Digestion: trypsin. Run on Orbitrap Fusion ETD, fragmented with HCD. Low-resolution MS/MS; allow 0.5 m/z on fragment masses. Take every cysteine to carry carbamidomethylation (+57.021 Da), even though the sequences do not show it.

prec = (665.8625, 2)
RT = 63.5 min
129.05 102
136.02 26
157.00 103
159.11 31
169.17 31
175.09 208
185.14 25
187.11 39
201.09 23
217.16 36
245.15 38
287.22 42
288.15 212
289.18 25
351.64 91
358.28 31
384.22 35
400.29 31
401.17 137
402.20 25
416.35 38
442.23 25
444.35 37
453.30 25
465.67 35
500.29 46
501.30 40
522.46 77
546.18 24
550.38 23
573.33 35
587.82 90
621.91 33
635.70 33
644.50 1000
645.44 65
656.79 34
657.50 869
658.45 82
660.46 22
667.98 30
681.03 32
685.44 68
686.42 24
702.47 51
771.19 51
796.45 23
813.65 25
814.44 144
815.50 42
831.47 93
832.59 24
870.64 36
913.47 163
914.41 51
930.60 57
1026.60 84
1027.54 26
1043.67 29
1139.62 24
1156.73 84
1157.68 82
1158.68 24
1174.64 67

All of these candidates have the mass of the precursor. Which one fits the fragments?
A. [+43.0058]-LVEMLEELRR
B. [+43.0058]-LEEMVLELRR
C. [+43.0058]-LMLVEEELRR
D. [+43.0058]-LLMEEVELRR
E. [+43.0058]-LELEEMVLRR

[+43.0058]-LMLVEEELRR, choice C. The b and y ion matches total 10 for A, 10 for B, 18 for C, 10 for D and 8 for E.

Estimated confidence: 0.85
What each peak is: a1 (129.05), b1 (157.00), y1 (175.09), b2 (288.15), y5^2 (351.64), b3 (401.17), b3 iso1 (402.20), y6^2 (416.35), y3 (444.35), b4 (500.29), y8^2 (522.46), y4 (573.33), y9^2 (587.82), y5-NH3 (685.44), y5-NH3 iso1 (686.42), y5 (702.47), y6-NH3 (814.44), y6-NH3 iso1 (815.50), y6 (831.47), y6 iso1 (832.59), y7-NH3 (913.47), y7-NH3 iso1 (914.41), y7 (930.60), y8-NH3 (1026.60), y8-NH3 iso1 (1027.54), y8 (1043.67), b9-NH3 (1139.62), b9 (1156.73), y9 (1174.64)